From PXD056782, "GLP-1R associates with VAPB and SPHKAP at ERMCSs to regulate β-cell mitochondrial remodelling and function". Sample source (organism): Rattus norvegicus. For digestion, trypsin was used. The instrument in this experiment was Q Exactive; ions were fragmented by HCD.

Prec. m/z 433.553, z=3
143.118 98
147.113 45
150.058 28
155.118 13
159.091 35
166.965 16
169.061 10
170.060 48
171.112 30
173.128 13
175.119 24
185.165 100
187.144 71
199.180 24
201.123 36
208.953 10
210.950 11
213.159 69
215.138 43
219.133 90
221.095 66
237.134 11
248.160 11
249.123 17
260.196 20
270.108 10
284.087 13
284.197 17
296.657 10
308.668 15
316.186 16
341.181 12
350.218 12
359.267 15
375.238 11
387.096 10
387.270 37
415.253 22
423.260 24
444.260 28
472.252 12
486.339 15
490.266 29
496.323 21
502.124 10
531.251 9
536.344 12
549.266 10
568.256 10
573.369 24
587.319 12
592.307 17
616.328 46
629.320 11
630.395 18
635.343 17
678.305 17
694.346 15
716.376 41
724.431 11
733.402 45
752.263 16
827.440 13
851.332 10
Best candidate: AVEGDCDIHVLK
Confidence: fairly confident
Chemical formula: C55H91N15O19S | Intensity explained: 16% | Backbone bonds with an ion: 7 of 11 | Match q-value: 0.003 | Taxon: Bos taurus | Observed mass: 1297.637 Da | Residues whose order the peaks leave open: A1-V2, E3-D5, D7-I8
Explained peaks: a2 = 143.118 | y1 = 147.113 | b2 = 171.112 | y2 = 260.196 | y3 = 359.267 | y4 = 496.323 | y6 = 724.431 | y7 = 827.440